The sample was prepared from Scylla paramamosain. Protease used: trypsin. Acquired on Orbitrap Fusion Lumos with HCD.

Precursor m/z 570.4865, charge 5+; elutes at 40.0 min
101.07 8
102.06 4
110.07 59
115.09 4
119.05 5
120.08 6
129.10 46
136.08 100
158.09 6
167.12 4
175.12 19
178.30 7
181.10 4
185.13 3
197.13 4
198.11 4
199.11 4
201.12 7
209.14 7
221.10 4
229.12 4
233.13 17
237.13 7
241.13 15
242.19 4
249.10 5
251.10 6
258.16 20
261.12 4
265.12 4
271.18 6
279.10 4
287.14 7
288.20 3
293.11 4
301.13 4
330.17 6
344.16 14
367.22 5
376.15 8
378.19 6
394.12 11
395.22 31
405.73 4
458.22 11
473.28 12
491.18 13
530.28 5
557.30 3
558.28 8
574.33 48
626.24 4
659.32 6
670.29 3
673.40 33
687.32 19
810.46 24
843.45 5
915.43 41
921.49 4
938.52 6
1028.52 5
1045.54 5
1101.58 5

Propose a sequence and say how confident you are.
TRHYELDLKTPYDDYQHVTGQLR
Assignment confidence: almost certain

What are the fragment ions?
101.07 Imm-Q
102.06 Imm-E
110.07 Imm-H
136.08 Imm-Y
158.09 y1-NH3
175.12 y1
181.10 int(TP-H2O)
198.11 b3++
199.11 int(TP)
201.12 int(VT)
209.14 int(HV-CO)
229.12 int(LD)
233.13 int(PY-CO)
237.13 int(HV)
241.13 b2-NH3
242.19 int(LK)
251.10 int(YD-CO)
258.16 b2
261.12 int(PY)
265.12 int(YE-CO)
271.18 y2-NH3
279.10 int(YD)
287.14 int(TGQ)
288.20 y2
293.11 int(YE)
301.13 int(HY)
344.16 b5++
367.22 a3
376.15 int(PYD)
378.19 b3-NH3
394.12 int(YDD)
395.22 b3
405.73 y7++
458.22 b7++
473.28 y4
491.18 int(PYDD)
530.28 a4
557.30 y5-NH3
558.28 b4
574.33 y5
659.32 a5
670.29 b5-NH3
673.40 y6
687.32 b5
810.46 y7
915.43 b7
921.49 y8-NH3
938.52 y8
1028.52 b8
1101.58 y9